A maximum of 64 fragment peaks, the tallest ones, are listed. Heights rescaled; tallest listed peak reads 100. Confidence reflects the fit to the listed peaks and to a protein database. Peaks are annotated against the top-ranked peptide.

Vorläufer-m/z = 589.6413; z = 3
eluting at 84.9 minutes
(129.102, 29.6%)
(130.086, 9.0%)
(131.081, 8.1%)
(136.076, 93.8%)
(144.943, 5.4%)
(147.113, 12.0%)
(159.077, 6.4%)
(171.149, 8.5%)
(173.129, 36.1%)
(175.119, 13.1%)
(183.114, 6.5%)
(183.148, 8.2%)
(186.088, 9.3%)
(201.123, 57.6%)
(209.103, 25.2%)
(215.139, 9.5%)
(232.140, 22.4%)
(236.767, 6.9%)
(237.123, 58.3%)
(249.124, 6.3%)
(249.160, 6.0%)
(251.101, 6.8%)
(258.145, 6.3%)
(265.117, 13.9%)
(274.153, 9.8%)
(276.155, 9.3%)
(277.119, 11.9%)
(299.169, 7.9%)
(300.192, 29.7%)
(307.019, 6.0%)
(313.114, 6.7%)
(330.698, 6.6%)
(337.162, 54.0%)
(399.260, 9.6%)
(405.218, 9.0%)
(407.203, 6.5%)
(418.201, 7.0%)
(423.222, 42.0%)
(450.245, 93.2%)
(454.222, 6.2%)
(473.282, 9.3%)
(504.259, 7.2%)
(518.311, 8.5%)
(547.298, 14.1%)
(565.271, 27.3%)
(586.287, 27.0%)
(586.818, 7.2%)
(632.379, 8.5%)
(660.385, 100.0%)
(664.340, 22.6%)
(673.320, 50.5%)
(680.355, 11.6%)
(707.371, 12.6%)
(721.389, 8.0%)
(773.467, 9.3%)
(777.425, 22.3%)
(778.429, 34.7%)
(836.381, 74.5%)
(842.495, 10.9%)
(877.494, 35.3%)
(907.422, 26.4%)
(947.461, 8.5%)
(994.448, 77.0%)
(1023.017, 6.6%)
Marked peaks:
  129.102 y1-H2O
  130.086 y1-NH3
  131.081 int SA-CO
  136.076 Y immonium
  147.113 y1
  159.077 int SA
  173.129 int LS-CO
  183.114 int LS-H2O
  201.123 int LS
  209.103 b2
  249.124 int FE-CO
  251.101 int YS
  258.145 y2-H2O
  274.153 b5++
  276.155 y2
  277.119 int FE
  330.698 b6++
  337.162 b3
  405.218 y3-H2O
  423.222 y3
  450.245 b4
  547.298 b5
  586.287 y4
  660.385 b6
  664.340 b12-NH3++
  673.320 y5
  707.371 y12-NH3++
  773.467 b7
  836.381 y6
  842.495 b8-H2O
  907.422 y7
  994.448 y8
First choice: AHQLPLLSAYSYFEK
Probability correct: 99%
Chemical formula: C84H123N19O23
Explained intensity: 69%
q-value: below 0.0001
Source protein: Transcriptional regulator, LacI family (Pden_1046, A1B0W3)
Organism: Paracoccus denitrificans
Residues the ladder does not order: A1-H2

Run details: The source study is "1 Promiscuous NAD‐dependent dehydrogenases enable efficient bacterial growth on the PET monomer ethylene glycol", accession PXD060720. Biological source: Paracoccus denitrificans SD1. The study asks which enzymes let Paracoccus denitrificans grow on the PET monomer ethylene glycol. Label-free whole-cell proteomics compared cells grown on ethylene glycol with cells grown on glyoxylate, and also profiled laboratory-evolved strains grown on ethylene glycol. Sample conditions: material: cells. Protein digestion was performed with trypsin. Note that the data were acquired on Orbitrap Exploris 480 with HCD fragmentation.